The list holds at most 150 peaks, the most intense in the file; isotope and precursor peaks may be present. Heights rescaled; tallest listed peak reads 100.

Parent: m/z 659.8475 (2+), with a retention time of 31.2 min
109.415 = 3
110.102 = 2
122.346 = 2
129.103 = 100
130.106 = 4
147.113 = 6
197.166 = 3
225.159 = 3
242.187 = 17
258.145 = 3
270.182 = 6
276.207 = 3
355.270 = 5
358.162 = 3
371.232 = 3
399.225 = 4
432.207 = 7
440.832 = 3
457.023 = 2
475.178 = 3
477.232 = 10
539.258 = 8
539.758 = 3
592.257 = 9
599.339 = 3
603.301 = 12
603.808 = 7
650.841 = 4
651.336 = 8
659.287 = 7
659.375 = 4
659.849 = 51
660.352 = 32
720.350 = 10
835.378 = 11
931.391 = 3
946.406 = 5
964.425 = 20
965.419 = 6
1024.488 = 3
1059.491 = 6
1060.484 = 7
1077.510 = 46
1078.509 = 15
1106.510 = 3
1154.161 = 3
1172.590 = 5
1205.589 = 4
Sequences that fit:
1. LKLEDKDSNEK 99%
Theoretical neutral mass: 1317.6776 Da; Backbone bonds with an ion: 8 of 10; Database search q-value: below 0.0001; Measured neutral mass: 1317.680 Da
Interpreted peaks:
ion	m/z
y1	147.113
y4	477.232
y5	592.257
y6	720.350
y7	835.378
y8	964.425
y9	1077.510
y9^2	539.258
y10	1205.589
y10^2	603.301
b2	242.187
b3	355.270
b5	599.339
b10	1172.590
y1-18	129.103
y2-18	258.145
y8-18	946.406
y9-18	1059.491
y9-17	1060.484
b2-17	225.159
precursor-18^2	650.841
precursor-17^2	651.336
precursor^2	659.849
internal LED	358.162
internal KLE	371.232
y1-18 iso1	130.106
y9^2 iso1	539.758
y10^2 iso1	603.808
precursor^2 iso1	660.352
y9 iso1	1078.509

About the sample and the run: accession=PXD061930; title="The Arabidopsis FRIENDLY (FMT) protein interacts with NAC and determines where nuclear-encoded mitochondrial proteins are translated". Species: Arabidopsis thaliana. The sample: material: seedlings; time: 8 days growth, 6 h biotin labelling; medium: liquid medium; extract: streptavidin-purified biotinylated proteins, on-bead trypsin digest. Peptides were generated by digestion with trypsin. Acquisition instrument: Q Exactive Plus.